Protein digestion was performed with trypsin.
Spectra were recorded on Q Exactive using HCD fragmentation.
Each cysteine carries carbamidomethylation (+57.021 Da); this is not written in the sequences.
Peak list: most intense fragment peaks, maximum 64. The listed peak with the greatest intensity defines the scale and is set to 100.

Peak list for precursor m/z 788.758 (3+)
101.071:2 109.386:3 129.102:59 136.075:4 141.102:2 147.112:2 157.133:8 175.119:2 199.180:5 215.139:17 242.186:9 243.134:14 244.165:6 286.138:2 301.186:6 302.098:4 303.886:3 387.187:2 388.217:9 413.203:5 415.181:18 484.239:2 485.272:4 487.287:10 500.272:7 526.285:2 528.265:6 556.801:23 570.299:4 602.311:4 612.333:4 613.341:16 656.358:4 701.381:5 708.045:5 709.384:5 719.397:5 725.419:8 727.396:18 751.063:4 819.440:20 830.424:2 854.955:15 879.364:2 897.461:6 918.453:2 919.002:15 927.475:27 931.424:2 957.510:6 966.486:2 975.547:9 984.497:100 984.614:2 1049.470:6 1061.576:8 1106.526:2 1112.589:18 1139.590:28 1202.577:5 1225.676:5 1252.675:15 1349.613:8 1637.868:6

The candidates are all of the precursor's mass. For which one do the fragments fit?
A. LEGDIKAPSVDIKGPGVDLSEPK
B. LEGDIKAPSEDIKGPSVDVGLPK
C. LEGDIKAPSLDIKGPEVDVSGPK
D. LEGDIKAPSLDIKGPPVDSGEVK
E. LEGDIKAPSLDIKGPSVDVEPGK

Answer: C

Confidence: confident
Interpreted peaks: 129.10 y1-H2O, 147.11 y1, 215.14 a2, 242.19 internal IK, 243.13 b2, 244.17 y2, 286.14 internal GDI, 301.19 y3, 302.10 internal EGD, 387.19 a4, 388.22 y4, 413.20 internal PSLD, 415.18 b4, 484.24 y10-NH3++, 487.29 y5, 500.27 a5, 526.29 internal PSLDI, 528.27 b5, 556.80 y11++, 570.30 b11++, 602.31 y6, 613.34 y12++, 656.36 b6, 701.38 y7, 708.05 y21+++, 709.38 b7-H2O, 719.40 b14++, 727.40 b7, 751.06 y22+++, 819.44 y16++, 830.42 y8, 854.96 y17++, 919.00 y18++, 927.48 y9, 966.49 y10-H2O, 975.55 y19++, 984.50 y10, 1061.58 y21++, 1112.59 y11, 1139.59 b11, 1225.68 y12, 1252.68 b12, 1637.87 y16